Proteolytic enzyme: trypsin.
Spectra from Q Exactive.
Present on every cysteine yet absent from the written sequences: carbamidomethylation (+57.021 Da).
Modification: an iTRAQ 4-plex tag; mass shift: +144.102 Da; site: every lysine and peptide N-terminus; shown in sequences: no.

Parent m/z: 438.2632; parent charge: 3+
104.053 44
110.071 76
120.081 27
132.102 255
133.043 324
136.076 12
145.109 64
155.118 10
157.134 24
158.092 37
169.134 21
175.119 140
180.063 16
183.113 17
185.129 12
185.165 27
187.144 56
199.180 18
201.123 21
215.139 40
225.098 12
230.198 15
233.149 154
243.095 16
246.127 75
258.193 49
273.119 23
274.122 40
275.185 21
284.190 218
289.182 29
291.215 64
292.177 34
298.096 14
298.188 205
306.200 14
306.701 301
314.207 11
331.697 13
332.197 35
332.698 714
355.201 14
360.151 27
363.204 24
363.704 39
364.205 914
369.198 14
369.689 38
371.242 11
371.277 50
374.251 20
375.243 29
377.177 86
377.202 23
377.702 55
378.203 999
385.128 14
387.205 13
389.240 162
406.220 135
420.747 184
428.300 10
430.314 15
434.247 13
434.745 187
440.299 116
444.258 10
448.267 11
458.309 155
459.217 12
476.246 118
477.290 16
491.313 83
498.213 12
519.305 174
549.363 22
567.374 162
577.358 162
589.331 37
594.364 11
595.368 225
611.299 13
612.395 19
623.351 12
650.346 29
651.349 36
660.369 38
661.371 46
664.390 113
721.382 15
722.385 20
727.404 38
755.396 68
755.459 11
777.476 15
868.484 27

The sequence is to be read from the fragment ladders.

The neutral mass is 1311.768 Da for the 3+ precursor at m/z 438.2632.

Take a proton (1.007) as the start and read the b series from the N-terminus:
b1 258.193: +257.186 = L/I with the terminal +144.10
b2 371.277: +113.084 = L/I
b3 458.309: +87.032 = S
b4 595.368: +137.059 = H
b5 755.396: +160.028 = C(+57.02)
b6 868.484: +113.088 = L/I
Final b -> MH+ less water: 426.28 = an open gap

These steps get as far as LLSHCL[426.28 Da], leaving the gaps open. L stands for leucine or isoleucine, which have the same mass.

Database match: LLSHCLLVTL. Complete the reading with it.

426.28 Da is LVTL, whose residues add up to 426.284.
Peptide mass: 1311.771 Da (calculated).

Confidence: 99%
Fragment annotation:
110.071 imm H
132.102 y_1
133.043 imm C(cam)
145.109 whole tag
215.139 y_2-H2O
230.198 a_1
233.149 y_2
258.193 b_1
289.182 b_4-H2O++
298.188 b_4++
314.207 y_3-H2O
369.198 b_5-H2O++
371.277 b_2
378.203 b_5++
385.128 int. SHC
387.205 int. CLL
430.314 a_3
434.745 b_6++
440.299 b_3-H2O
458.309 b_3
498.213 int. LSHC
567.374 a_4
577.358 b_4-H2O
595.368 b_4
727.404 a_5
755.396 b_5
868.484 b_6